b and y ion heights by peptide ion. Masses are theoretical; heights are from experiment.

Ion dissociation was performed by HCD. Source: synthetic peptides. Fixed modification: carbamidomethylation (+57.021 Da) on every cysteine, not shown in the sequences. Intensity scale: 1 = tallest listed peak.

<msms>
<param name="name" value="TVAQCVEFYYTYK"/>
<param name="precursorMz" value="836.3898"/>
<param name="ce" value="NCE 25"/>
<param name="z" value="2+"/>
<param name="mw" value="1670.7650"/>
<mz_values>147.113 201.123 272.160 310.176 400.219 411.224 556.769 560.250 574.287 636.784 659.318 700.813 736.332 737.350 785.866 788.361 884.419 935.429 1013.461 1098.492 1112.530 1261.556 1272.561 1362.604 1400.619 1471.656</mz_values>
<intensity_values>0.09 0.84 0.24 0.15 0.19 0.28 0.01 0.11 0.33 0.17 0.06 0.26 0.39 0.28 0.03 0.03 0.37 0.03 0.76 0.03 0.52 0.01 1.00 0.01 0.21 0.58</intensity_values>
<annotation>"y1+" "b2+" "b3+" "y2+" "b4+" "y3+" "y8++" "b5+" "y4+" "y9++" "b6+" "y10++" "y11++" "y5+" "y12++" "b7+" "y6+" "b8+" "y7+" "b9+" "y8+" "b10+" "y9+" "b11+" "y10+" "y11+"</annotation>
</msms>

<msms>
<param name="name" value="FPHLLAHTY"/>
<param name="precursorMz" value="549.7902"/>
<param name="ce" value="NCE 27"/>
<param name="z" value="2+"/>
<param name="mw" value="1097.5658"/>
<mz_values>182.081 245.128 283.129 382.187 408.729 420.188 427.730 459.253 476.256 491.225 495.271 604.309 608.355 679.393 717.393 816.452 854.452 951.505</mz_values>
<intensity_values>0.10 0.08 0.21 0.07 0.10 0.05 1.00 0.14 0.30 0.04 0.03 0.11 0.02 0.06 0.13 0.07 0.15 0.02</intensity_values>
<annotation>"y1+" "b2+" "y2+" "b3+" "b7++" "y3+" "y7++" "b8++" "y8++" "y4+" "b4+" "y5+" "b5+" "b6+" "y6+" "b7+" "y7+" "y8+"</annotation>
</msms>

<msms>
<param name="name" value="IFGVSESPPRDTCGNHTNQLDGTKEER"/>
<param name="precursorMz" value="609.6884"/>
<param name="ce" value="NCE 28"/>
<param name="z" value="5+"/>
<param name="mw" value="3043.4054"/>
<mz_values>175.119 261.160 281.153 304.162 318.181 360.188 417.250 417.701 433.204 474.243 476.567 538.273 561.299 595.294 620.615 645.818 657.299 662.347 714.347 719.368 720.356 743.342 771.369 775.693 776.022 799.880 804.703 834.395 847.718 876.728 909.751 928.423 928.758</mz_values>
<intensity_values>0.06 0.44 0.01 0.16 0.22 0.30 0.02 0.02 0.04 0.01 0.04 0.02 0.04 0.04 0.04 0.08 0.02 0.02 0.07 0.10 0.05 0.03 0.03 0.44 0.46 0.02 0.43 0.08 0.19 1.00 0.04 0.03 0.11</intensity_values>
<annotation>"y1+" "b2+" "y4++" "y2+" "b3+" "y6++" "b4+" "y7++" "y3+" "y8++" "y12+++" "y9++" "y4+" "y10++" "y16+++" "y11++" "b18+++" "y5+" "y12++" "y6+" "b7+" "y19+++" "y13++" "y20+++" "b21+++" "y14++" "y21+++" "y7+" "y22+++" "y23+++" "y24+++" "b17++" "y25+++"</annotation>
</msms>

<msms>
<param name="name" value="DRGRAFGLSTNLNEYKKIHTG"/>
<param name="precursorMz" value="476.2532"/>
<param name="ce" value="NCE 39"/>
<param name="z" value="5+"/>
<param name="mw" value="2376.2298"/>
<mz_values>177.087 235.126 243.133 272.135 278.166 278.651 314.146 320.839 352.185 380.696 423.745 427.230 437.238 480.754 485.258 488.267 511.259 531.278 545.288 555.325 588.299 601.830 658.852 683.420 709.375 760.385 846.483 975.526</mz_values>
<intensity_values>0.13 0.01 0.08 0.02 0.02 0.03 0.24 0.01 0.08 1.00 0.36 0.06 0.40 0.24 0.02 0.02 0.03 0.13 0.09 0.10 0.20 0.05 0.04 0.07 0.02 0.05 0.06 0.02</intensity_values>
<annotation>"y2+" "b6+++" "b4++" "b2+" "y5++" "b5++" "y3+" "b9+++" "b6++" "b7++" "y7++" "y4+" "b8++" "b9++" "b4+" "y8++" "b14+++" "b10++" "y9++" "y5+" "b11++" "y10++" "y11++" "y6+" "y12++" "b7+" "y7+" "y8+"</annotation>
</msms>